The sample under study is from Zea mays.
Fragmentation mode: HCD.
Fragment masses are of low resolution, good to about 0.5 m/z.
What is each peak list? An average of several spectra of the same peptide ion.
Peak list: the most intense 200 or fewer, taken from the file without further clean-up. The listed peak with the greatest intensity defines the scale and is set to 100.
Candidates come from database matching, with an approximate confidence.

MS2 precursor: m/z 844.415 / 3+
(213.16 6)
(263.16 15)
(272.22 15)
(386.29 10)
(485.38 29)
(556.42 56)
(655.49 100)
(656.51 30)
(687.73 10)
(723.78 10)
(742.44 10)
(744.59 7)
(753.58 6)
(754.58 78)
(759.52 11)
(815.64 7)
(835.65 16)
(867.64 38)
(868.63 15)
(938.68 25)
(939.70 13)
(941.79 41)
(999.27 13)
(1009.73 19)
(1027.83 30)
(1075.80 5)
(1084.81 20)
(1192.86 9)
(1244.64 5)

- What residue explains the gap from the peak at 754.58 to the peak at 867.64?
  A residue mass of 113.08, that of leucine or isoleucine (L/I), matches the observed gap of 113.06.

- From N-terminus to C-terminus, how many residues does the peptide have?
  The peptide has 24 residues.

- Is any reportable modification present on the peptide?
  No, none to report.

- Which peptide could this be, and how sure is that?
  FDTNGDGGLDRNEMAALVVAVNPR
Confidence: 99%

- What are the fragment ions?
  272.22: y2
386.29: y3
485.38: y4
556.42: y5
655.49: y6
754.58: y7
867.64: y8
938.68: y9
1009.73: y10
941.79: y18++
999.27: y19++
1027.83: y20++
1084.81: y21++
723.78: y21+++
1192.86: y23++
263.16: b2
1075.80: y21-H2O++
1244.64: b12-H2O
687.73: b13-H2O++ or b13-NH3++
656.51: y6 isotope
868.63: y8 isotope
939.70: y9 isotope

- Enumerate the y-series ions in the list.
  y2, y3, y4, y5, y6, y7, y8, y9, y10, y18, y19, y20, y21 and y23.

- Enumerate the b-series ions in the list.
  b2.

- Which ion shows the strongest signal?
  The signal at m/z 655.49 corresponds to y6, namely the last 6 residues (VAVNPR), charge 1+.

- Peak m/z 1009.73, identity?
  What appears at m/z 1009.73 is y10, namely the last 10 residues (AALVVAVNPR), charge 1+.